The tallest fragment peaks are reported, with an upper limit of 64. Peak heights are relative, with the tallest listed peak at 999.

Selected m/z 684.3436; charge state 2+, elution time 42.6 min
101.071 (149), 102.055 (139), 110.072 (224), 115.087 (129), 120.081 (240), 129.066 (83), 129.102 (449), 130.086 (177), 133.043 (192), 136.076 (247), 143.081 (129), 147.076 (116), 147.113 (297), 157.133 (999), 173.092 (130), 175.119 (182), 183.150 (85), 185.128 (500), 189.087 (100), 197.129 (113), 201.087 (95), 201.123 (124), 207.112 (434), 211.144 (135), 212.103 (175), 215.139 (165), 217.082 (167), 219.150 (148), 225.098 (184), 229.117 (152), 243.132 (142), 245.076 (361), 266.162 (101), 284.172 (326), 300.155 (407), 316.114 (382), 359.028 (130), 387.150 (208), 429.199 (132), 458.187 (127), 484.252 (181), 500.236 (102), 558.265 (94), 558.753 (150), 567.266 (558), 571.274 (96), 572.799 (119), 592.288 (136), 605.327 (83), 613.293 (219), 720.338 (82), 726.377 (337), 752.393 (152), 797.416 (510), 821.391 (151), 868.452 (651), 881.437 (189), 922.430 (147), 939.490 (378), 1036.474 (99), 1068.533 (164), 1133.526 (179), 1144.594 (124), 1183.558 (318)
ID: ALDEAAALEAEHK (confidence 0.99)
Theoretical neutral mass: 1366.6729 Da; Mass error: -0.2 ppm; Bonds covered: 10 of 12; Protein match: Axoneme-associated protein GASP-180 (GL50803_0013475, A0A644F9I4); Organism: Giardia intestinalis; Observed mass: 1366.673 Da
Labelled peaks: immonium E 102.055 | immonium H 110.072 | internal AA-CO 115.087 | y1-H2O 129.102 | y1-NH3 130.086 | internal AA 143.081 | y1 147.113 | a2 157.133 | internal EA-CO 173.092 | b2 185.128 | internal EA 201.087 | internal LD-CO 201.123 | internal LE-CO 215.139 | internal DE-CO 217.082 | internal LD 229.117 | internal LE 243.132 | internal DE 245.076 | y2-H2O 266.162 | y2 284.172 | b3 300.155 | internal DEA 316.114 | internal DEAA 387.150 | b4 429.199 | y4 484.252 | b5 500.236 | b6 571.274 | y11^2 592.288 | y5 613.293 | y6 726.377 | y7 797.416 | y8 868.452 | y9 939.490 | y10 1068.533 | y11 1183.558

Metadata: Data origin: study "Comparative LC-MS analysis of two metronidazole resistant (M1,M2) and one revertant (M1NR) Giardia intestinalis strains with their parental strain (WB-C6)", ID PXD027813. Source species: Giardia lamblia ATCC 50803. Digestion was done with trypsin. The peptide ions were fragmented by HCD; the mass spectrometer was Q Exactive Plus.